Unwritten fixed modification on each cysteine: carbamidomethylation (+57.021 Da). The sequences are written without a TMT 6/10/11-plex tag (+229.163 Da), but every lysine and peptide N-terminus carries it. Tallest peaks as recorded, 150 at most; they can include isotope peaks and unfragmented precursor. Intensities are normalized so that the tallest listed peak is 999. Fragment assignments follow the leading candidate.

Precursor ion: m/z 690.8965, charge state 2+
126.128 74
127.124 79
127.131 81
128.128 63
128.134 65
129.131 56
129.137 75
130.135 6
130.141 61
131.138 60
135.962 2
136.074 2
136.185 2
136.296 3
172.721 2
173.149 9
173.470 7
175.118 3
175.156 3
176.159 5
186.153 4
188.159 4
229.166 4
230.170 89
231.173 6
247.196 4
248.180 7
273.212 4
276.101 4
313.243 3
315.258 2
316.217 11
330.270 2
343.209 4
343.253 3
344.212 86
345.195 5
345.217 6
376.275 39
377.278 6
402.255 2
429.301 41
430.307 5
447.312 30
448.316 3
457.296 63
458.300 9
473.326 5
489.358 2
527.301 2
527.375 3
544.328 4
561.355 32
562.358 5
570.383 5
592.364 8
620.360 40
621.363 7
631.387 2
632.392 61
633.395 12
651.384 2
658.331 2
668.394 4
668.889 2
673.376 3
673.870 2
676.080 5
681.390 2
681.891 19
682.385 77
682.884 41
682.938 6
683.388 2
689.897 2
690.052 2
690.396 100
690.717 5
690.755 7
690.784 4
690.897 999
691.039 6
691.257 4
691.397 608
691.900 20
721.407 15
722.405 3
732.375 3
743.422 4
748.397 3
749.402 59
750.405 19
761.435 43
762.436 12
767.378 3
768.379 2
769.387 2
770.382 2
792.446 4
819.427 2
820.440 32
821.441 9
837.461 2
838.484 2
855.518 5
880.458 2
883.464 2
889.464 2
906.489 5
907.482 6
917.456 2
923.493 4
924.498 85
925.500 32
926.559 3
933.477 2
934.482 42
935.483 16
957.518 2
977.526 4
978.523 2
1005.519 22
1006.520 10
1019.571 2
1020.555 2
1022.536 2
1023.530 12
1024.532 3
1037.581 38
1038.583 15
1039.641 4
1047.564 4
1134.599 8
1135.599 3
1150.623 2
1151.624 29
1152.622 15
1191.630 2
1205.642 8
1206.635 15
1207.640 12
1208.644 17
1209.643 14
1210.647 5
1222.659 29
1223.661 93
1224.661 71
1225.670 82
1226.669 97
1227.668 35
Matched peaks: 376.28 y1 +K | 447.31 y2 +A | 561.36 y3 +N | 632.39 y4 +A | 761.44 y5 +E | 924.50 y6 +Y | 1037.58 y7 +I | 344.21 b1 +N | 457.30 b2 +I | 620.36 b3 +Y | 749.40 b4 +E | 820.44 b5 +A | 934.48 b6 +N | 1005.52 b7 +A | 544.33 y3-NH3 | 743.42 y5-H2O | 906.49 y6-H2O | 1019.57 y7-H2O | 1020.56 y7-NH3 | 732.38 b4-NH3 | 917.46 b6-NH3 | 316.22 a1 | 429.30 a2 | 592.36 a3 | 721.41 a4 | 792.45 a5 | 977.53 a7 | 681.89 prec-H2O 2+ | 682.39 prec-NH3 2+ | 690.90 prec 2+ | 136.07 immonium Y | 230.17 whole tag | 126.13 reporter | 127.12 reporter | 127.13 reporter | 128.13 reporter | 128.13 reporter | 129.13 reporter | 129.14 reporter | 130.14 reporter | 130.14 reporter | 131.14 reporter | 231.17 whole tag M+1 | 345.22 b1 M+1 | 377.28 y1 M+1 | 430.31 a2 M+1 | 448.32 y2 M+1 | 458.30 b2 M+1 | 562.36 y3 M+1 | 621.36 b3 M+1 | 633.40 y4 M+1 | 682.88 prec-NH3 2+ M+1 | 683.39 prec-NH3 2+ M+2 | 691.40 prec 2+ M+1 | 691.90 prec 2+ M+2 | 722.41 a4 M+1 | 750.41 b4 M+1 | 762.44 y5 M+1 | 821.44 b5 M+1 | 925.50 y6 M+1 | 935.48 b6 M+1 | 978.52 a7 M+1 | 1006.52 b7 M+1 | 1038.58 y7 M+1
ID: NIYEANAK (prob. 99%)
Molecular formula: C56[13C]8H103N13[15N]2O18; Monoisotopic mass: 1379.7815 Da; Mass error: -2.2 ppm; Protein: Uncharacterized protein (CTHT_0034160, G0S647); Protein positions: 275-282; Neutral mass: 1379.778 Da

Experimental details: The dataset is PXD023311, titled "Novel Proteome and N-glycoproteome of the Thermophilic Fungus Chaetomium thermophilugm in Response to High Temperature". The sample comes from Thermochaetoides thermophila. The sample: strain: CGMCC 3.17990; material: mycelium; medium: CCM medium; time: 3 days growth; temperature: 30, 50 and 55 °C mixed in one TMT set; fraction: 3. Protease used: trypsin. Setup: Q Exactive Plus, HCD.